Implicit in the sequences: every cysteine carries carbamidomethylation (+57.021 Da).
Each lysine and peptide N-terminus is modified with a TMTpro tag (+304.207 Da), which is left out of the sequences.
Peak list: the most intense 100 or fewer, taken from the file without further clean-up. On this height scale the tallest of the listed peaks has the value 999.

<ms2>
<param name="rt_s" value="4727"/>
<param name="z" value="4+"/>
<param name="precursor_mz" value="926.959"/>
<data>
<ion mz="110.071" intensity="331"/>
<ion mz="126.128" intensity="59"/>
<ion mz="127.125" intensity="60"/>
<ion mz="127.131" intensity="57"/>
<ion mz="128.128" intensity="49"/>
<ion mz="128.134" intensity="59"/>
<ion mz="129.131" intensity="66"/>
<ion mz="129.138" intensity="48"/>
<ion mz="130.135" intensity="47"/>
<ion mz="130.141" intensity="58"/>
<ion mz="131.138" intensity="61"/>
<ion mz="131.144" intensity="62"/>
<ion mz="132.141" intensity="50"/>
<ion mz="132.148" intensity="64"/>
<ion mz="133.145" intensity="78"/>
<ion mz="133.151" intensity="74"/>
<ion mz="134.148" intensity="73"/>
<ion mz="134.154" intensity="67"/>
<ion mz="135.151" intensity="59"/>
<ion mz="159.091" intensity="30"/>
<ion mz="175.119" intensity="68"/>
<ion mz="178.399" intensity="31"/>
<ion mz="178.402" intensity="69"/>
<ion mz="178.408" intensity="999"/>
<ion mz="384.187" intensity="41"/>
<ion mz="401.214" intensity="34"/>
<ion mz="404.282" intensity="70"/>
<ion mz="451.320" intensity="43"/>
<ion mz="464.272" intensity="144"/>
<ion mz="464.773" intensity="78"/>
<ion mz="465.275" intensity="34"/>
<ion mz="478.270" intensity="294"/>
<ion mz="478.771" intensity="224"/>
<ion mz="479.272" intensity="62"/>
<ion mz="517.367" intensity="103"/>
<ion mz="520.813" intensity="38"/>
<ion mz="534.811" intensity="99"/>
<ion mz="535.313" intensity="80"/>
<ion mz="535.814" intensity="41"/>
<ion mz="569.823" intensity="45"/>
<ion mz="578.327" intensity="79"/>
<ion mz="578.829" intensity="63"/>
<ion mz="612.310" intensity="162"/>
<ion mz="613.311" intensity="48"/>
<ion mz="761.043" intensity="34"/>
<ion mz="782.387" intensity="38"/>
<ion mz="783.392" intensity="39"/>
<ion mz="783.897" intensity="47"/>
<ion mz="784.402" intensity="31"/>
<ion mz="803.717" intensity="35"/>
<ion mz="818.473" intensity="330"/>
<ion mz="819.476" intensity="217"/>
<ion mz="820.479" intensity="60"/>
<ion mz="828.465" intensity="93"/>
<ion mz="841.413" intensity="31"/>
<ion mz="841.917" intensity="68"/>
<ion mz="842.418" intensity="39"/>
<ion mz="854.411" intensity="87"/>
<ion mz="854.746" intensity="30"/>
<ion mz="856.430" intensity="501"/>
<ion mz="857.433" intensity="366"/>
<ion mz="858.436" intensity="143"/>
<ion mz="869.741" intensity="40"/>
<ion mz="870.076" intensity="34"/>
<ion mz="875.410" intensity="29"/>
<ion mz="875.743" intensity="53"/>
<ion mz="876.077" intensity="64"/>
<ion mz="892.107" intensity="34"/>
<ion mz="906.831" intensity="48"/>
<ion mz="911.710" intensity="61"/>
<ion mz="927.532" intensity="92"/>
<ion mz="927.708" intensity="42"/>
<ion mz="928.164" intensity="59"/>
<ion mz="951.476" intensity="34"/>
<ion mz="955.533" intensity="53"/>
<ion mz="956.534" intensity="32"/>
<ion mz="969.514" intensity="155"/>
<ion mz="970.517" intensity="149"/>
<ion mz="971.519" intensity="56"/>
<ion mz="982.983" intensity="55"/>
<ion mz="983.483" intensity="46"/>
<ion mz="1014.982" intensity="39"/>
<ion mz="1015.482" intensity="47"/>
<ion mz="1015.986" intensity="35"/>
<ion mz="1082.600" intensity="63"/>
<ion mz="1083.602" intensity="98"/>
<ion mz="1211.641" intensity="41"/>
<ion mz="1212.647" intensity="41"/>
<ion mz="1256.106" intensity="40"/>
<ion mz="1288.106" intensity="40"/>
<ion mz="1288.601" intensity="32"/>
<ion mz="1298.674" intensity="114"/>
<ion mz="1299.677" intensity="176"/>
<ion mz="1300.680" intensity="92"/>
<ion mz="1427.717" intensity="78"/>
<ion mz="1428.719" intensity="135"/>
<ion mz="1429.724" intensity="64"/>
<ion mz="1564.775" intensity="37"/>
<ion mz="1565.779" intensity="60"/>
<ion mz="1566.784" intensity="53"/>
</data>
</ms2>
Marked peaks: H immonium (110.071), reporter (126.128), reporter (127.125), reporter (127.131), reporter (128.128), reporter (128.134), reporter (129.131), reporter (129.138), reporter (130.135), reporter (130.141), reporter (131.138), reporter (131.144), reporter (132.141), reporter (132.148), reporter (133.145), reporter (133.151), reporter (134.148), reporter (134.154), reporter (135.151), W immonium (159.091), y1 (175.119), y3-NH3 (384.187), y3 (401.214), b1 (404.282), b5++ (478.270), b5++ iso1 (478.771), b5++ iso2 (479.272), b2 (517.367), b6++ (534.811), b6++ iso1 (535.313), b6++ iso2 (535.814), b7++ (578.327), b7++ iso1 (578.829), y5 (612.310), y5 iso1 (613.311), b10++ (783.897), b10++ iso1 (784.402), b4 (818.473), b4 iso1 (819.476), b4 iso2 (820.479), b11++ (841.413), y7 (856.430), y7 iso1 (857.433), y7 iso2 (858.436), a5 (927.532), b5 (955.533), b5 iso1 (956.534), y8 (969.514), y8 iso1 (970.517), y8 iso2 (971.519), y9 (1082.600), y10 (1211.641), y10 iso1 (1212.647), y11 (1298.674), y11 iso1 (1299.677), y11 iso2 (1300.680), y12 (1427.717), y12 iso1 (1428.719), y12 iso2 (1429.724), y13 (1564.775), y13 iso1 (1565.779), y13 iso2 (1566.784)
Sequence: VIWDHLSTM(ox)YDM(ox)QALHESEILPFPNPER (99%)
Modified residues: oxidation on M9 and oxidation on M12
Elemental formula: C160[13C]7H251N39[15N]2O50S2
Calculated mass: 3703.7975 Da
Share of listed intensity explained: 68%
Backbone bonds with an ion: 18 of 27
Protein: MRG/MORF4L-binding protein (MRGBP, Q9NV56)
Location: 76-103
Precursor neutral mass: 3703.807 Da
Residues whose order the peaks leave open: W3-D4, T8-Y10, M12-L15, P22-F23, P24-N25, P26-E27

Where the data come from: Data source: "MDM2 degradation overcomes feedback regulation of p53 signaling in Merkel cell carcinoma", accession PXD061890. This one is from Homo sapiens. enzyme=trypsin. MS2 spectra: HCD, acquired on Orbitrap Fusion Lumos.